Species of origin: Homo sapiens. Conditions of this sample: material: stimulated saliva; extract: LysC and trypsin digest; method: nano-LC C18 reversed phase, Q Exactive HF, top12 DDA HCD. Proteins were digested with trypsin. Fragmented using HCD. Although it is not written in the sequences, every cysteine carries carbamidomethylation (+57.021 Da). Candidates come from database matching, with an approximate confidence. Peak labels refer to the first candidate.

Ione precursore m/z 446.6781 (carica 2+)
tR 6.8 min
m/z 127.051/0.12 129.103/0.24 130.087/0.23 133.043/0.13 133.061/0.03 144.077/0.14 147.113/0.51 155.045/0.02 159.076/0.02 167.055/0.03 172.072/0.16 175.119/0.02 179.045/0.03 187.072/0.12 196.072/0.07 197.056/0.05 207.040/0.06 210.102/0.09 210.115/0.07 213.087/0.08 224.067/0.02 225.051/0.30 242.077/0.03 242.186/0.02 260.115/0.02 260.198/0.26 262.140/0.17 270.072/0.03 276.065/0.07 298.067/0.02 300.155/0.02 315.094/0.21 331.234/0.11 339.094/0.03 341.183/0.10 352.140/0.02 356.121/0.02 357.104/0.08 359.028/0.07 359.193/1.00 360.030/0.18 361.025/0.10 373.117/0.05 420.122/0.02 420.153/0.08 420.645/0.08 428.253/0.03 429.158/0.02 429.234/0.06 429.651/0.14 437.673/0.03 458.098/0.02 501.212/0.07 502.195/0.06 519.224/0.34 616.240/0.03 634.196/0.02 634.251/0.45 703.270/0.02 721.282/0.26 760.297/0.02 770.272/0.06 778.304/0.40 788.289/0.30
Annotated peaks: y1 (147.113), y2 (262.140), y3 (359.193), y4 (519.224), y4^2 (260.115), y5 (634.251), y6 (721.282), y7 (778.304), b2 (172.072), y1-18 (129.103), y1-17 (130.087), y3-18 (341.183), y4-18 (501.212), y4-17 (502.195), y5-18 (616.240), y6-18 (703.270), y6-18^2 (352.140), y7-18 (760.297), b2-17 (155.045), b3-17 (242.077), b4-18 (356.121), b4-17 (357.104), a2 (144.077), p-18^2 (437.673), internal PD (213.087), internal DC (276.065), internal DCP (373.117), internal GSDC (420.122), Imm-C(cam) (133.043)
Match: NGSDCPDK
Reliability: secure
PTMs: only the fixed ones | Molecular formula: C33H53N11O16S | Monoisotopic mass: 891.3392 Da | Error: +2.7 ppm | Explained intensity: 62% | From protein: Lactotransferrin (LTF, P02788) | Taxon: Homo sapiens | Observed mass: 891.342 Da | Order taken from the database: none